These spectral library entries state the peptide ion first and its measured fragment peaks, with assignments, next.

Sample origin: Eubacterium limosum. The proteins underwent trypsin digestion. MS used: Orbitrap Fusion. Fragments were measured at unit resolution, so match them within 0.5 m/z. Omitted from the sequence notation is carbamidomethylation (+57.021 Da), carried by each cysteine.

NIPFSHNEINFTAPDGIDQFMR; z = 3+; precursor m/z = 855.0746
```
m/z:1078.42 int:100 annotation:y9
m/z:734.54 int:97 annotation:b13-H2O^2
m/z:743.58 int:77 annotation:b13^2
m/z:1079.44 int:47 annotation:y9 M+1
m/z:539.70 int:30 annotation:y9^2
m/z:1169.06 int:22
m/z:735.40 int:21
m/z:726.02 int:18
m/z:708.00 int:18 annotation:b12^2
m/z:699.14 int:15
m/z:1168.36 int:15 annotation:y20^2
m/z:934.70 int:15 annotation:b17^2 or y16^2
m/z:1485.64 int:14 annotation:b13
m/z:1195.19 int:13 annotation:b21^2
m/z:1149.44 int:13 annotation:y10
m/z:540.31 int:12
m/z:1080.44 int:11
m/z:696.29 int:11 annotation:y5 or b6
m/z:657.48 int:11 annotation:b11^2
m/z:575.49 int:10 annotation:y10^2
m/z:1486.68 int:9 annotation:b13 M+1
m/z:819.85 int:8
m/z:1150.44 int:7 annotation:y10 M+1
m/z:779.55 int:7
m/z:866.38 int:6 annotation:y7
m/z:1250.50 int:6 annotation:y11
m/z:1056.19 int:6 annotation:b19^2
m/z:1129.66 int:6 annotation:b20^2
m/z:729.50 int:5
m/z:1414.66 int:5 annotation:b12
m/z:1159.76 int:5
m/z:773.57 int:5
m/z:828.25 int:5
m/z:720.54 int:5
m/z:926.13 int:4
m/z:699.89 int:4
m/z:625.98 int:4 annotation:y11^2
m/z:1186.51 int:4
m/z:648.69 int:4
m/z:845.51 int:4
m/z:1251.58 int:4 annotation:y11 M+1
m/z:843.28 int:4
m/z:1052.57 int:4 annotation:b9
m/z:923.56 int:4
m/z:678.39 int:4
m/z:717.53 int:3
m/z:756.54 int:3 annotation:y13^2
m/z:813.17 int:3
m/z:1060.40 int:3 annotation:y9-H2O
m/z:981.38 int:3 annotation:y8
m/z:581.32 int:3 annotation:y4
m/z:661.47 int:3
m/z:802.81 int:3
m/z:829.12 int:3
m/z:1195.99 int:3
m/z:721.52 int:3
m/z:697.25 int:3
m/z:686.83 int:3
m/z:711.81 int:3
m/z:726.77 int:3
m/z:453.24 int:3 annotation:y3
m/z:1130.56 int:3
m/z:1487.64 int:3
m/z:833.31 int:3
```
P(correct): 0.99

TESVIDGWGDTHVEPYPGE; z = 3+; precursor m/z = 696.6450
```
m/z:894.06 int:100 annotation:b16^2
m/z:302.10 int:25 annotation:y3
m/z:655.45 int:23
m/z:885.11 int:22 annotation:b16-H2O^2
m/z:894.87 int:19
m/z:764.04 int:17 annotation:b14^2
m/z:971.11 int:10 annotation:b18^2
m/z:562.22 int:9 annotation:y5
m/z:929.61 int:8 annotation:y17^2
m/z:880.11 int:6
m/z:660.99 int:5
m/z:885.95 int:4
m/z:656.27 int:4
m/z:942.62 int:4 annotation:b17^2
m/z:687.21 int:4
m/z:837.19 int:3
m/z:679.02 int:3
m/z:755.04 int:3 annotation:b14-H2O^2
m/z:303.14 int:3
m/z:671.03 int:3
m/z:812.52 int:3 annotation:b15^2
m/z:675.88 int:2
m/z:688.44 int:2
m/z:971.83 int:2
m/z:1527.58 int:2
m/z:647.92 int:2
m/z:930.45 int:2
m/z:675.05 int:2
m/z:880.96 int:2
m/z:1526.60 int:2
m/z:764.85 int:2
m/z:875.94 int:2
m/z:836.24 int:2
m/z:626.45 int:2
m/z:673.86 int:2
m/z:654.14 int:2
m/z:678.05 int:2
m/z:669.72 int:2
m/z:563.33 int:1 annotation:y5 M+1
m/z:920.70 int:1
m/z:828.40 int:1
m/z:685.19 int:1
m/z:662.18 int:1
m/z:895.81 int:1
m/z:962.37 int:1
m/z:837.85 int:1
m/z:686.16 int:1
m/z:672.76 int:1
m/z:645.12 int:1
m/z:657.52 int:1
m/z:829.31 int:1
m/z:644.17 int:1
m/z:871.20 int:1
m/z:780.00 int:1
```
P(correct): 0.99

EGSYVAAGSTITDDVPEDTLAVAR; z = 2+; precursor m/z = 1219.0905
```
m/z:971.55 int:100 annotation:y9
m/z:972.56 int:52 annotation:y9 M+1
m/z:1402.71 int:33 annotation:y13 M+1
m/z:1401.80 int:32 annotation:y13
m/z:1466.73 int:26 annotation:b15
m/z:1467.75 int:26 annotation:b15 M+1
m/z:1759.93 int:26 annotation:y17
m/z:1448.72 int:21 annotation:b15-H2O
m/z:1300.62 int:20 annotation:y12
m/z:1018.54 int:18 annotation:b11-H2O
m/z:1760.92 int:15 annotation:y17 M+1
m/z:973.55 int:13
m/z:1615.92 int:13 annotation:y15
m/z:1070.66 int:12 annotation:y10
m/z:1902.92 int:12
m/z:1000.60 int:11
m/z:1616.82 int:11 annotation:y15 M+1
m/z:1832.06 int:11
m/z:1449.76 int:11 annotation:b15-H2O M+1
m/z:1515.94 int:10
m/z:1430.63 int:9
m/z:1703.92 int:9 annotation:y16 M+1
m/z:1186.67 int:8
m/z:1403.72 int:8
m/z:1702.97 int:8 annotation:y16
m/z:1201.46 int:7
m/z:1301.73 int:7 annotation:y12 M+1
m/z:1202.34 int:7
m/z:1192.50 int:7
m/z:1185.81 int:6 annotation:y11
m/z:1514.86 int:6 annotation:y14
m/z:630.46 int:6 annotation:y6
m/z:1901.96 int:6 annotation:y19
m/z:589.32 int:6 annotation:b6-H2O
m/z:1468.67 int:6
m/z:1001.51 int:6
m/z:1368.65 int:5
m/z:1450.81 int:5
m/z:717.28 int:5 annotation:b8-H2O
m/z:1071.61 int:5 annotation:y10 M+1
m/z:1119.36 int:5
m/z:1830.91 int:5 annotation:y18
m/z:1137.65 int:5 annotation:b12
m/z:1349.58 int:5 annotation:b14-H2O
m/z:1253.59 int:4
m/z:1072.57 int:4
m/z:1019.65 int:4 annotation:b11-H2O M+1
m/z:1761.95 int:4
m/z:887.40 int:4
m/z:660.40 int:4 annotation:b7-H2O
m/z:1254.77 int:4
m/z:1367.70 int:4 annotation:b14
m/z:1833.00 int:4
m/z:804.40 int:3 annotation:b9-H2O
m/z:1404.63 int:3
m/z:1037.45 int:3
m/z:1093.89 int:3
m/z:805.45 int:3
m/z:678.21 int:3
m/z:1516.94 int:3
m/z:1138.71 int:3 annotation:b12 M+1
m/z:607.28 int:2 annotation:b6
m/z:1350.45 int:2 annotation:b14-H2O M+1
m/z:905.66 int:2
```
P(correct): 0.99